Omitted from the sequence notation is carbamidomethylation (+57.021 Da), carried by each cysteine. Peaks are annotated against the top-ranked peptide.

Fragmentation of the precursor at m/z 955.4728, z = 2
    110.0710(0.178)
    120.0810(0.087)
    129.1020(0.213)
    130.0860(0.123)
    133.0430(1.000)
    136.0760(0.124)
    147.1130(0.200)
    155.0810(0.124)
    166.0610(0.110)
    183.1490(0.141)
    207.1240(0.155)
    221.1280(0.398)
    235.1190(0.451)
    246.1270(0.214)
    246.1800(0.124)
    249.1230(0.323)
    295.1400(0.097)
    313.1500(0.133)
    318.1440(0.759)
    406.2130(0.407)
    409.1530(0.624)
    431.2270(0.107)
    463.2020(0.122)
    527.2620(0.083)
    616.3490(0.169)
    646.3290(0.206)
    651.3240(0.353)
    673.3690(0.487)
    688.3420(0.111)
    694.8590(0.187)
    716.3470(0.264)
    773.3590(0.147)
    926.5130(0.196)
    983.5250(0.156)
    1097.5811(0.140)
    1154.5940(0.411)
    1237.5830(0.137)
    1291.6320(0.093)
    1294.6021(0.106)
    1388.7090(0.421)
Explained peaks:
y1 +K	147.11
y2 +V	246.18
y3 +C	406.21
y5 +PI	616.35
y6 +G	673.37
y9 +PGV	926.51
y10 +G	983.53
y12 +GG	1097.58
y13 +G	1154.59
y14++ +H	646.33
y15 +P	1388.71
y15++	694.86
b2 +TF	249.12
b3 +C	409.15
b13	1237.58
b14 +G	1294.60
y1-H2O	129.10
y1-NH3	130.09
a2	221.13
int. GP	155.08
int. PH-CO	207.12
int. PH	235.12
int. PHGGGG	463.20
immonium H	110.07
immonium F	120.08
immonium C(cam)	133.04
Proposed peptide: TFCIPHGGGGPGVGPICVK
Est. probability: 0.99
Mass error: -1.5 ppm; Backbone bonds with an ion: 13 of 18; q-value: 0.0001; Protein match: Glycine cleavage system P protein (NCU02475, Q7SG89); Neutral mass: 1908.931 Da

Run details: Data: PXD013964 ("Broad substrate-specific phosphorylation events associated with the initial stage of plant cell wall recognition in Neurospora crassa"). The sample derives from Neurospora crassa. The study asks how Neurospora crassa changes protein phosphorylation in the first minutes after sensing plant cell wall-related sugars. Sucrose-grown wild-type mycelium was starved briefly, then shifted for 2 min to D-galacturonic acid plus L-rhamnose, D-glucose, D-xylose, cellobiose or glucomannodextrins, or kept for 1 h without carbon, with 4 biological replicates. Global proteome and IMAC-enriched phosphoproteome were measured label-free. Sample details: strain: FGSC 2489; genotype: wild type; medium: Vogel's salts, pre-grown on 2% sucrose; treatment: glucomannodextrins; dose: 2 mM; time: 2 minute. Enzyme used for proteolysis: trypsin. Run on Q Exactive.